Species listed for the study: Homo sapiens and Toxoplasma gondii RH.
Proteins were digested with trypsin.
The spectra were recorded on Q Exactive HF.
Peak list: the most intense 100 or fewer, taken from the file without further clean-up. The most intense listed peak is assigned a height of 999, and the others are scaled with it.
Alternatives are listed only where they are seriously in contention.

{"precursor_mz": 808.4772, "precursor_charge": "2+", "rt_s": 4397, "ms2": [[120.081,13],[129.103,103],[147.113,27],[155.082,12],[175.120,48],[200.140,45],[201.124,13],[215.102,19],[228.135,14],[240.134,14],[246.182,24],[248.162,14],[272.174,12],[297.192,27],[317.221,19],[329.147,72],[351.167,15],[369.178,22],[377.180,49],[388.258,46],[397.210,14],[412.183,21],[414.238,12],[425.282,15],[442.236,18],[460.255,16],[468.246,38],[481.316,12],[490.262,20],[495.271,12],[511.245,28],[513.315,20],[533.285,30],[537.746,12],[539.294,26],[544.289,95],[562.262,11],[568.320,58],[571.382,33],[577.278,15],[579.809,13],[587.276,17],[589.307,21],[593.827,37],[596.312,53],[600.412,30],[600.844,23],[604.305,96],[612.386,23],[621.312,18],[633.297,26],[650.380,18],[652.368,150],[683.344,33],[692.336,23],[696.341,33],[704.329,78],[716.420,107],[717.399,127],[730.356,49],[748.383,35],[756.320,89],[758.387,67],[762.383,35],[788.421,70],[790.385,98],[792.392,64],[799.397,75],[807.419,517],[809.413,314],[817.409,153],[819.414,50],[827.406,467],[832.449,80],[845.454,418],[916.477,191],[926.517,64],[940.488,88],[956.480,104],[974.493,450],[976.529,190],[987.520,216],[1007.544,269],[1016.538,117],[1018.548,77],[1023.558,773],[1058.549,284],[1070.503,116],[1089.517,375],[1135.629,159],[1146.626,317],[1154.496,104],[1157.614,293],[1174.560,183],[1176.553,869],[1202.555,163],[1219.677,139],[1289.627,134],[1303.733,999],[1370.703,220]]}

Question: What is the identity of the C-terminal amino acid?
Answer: Lysine, i.e. K.

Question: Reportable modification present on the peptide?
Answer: None to report.

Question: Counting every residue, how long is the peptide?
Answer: It contains 15 residues.

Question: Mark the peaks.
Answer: 147.11 [y1 +K] | 246.18 [y2 +V] | 317.22 [y3 +A] | 388.26 [y4 +A] | 600.41 [y6 +IV] | 1007.54 [y9 +YED] | 1135.63 [y10 +K] | 568.32 [y10^2] | 1303.73 [y12 +PA] | 652.37 [y12^2] | 716.42 [y13^2 +K] | 481.32 [b5] | 1016.54 [b9] | 650.38 [b12^2 +IVA] | 129.10 [y1-H2O] | 495.27 [y9-H2O^2]

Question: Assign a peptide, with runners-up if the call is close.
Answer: LAKPAKYEDIVAAVK - confident
Further peaks fit a co-eluting peptide: VDNLSDEGALNISDR (2+, m/z 809.39): 175.12 [y1] | 215.10 [b2] | 329.15 [b3] | 377.18 [y3] | 490.26 [y4] | 604.31 [y5] | 845.45 [y8] | 974.49 [y9] | 1089.52 [y10] | 1176.55 [y11]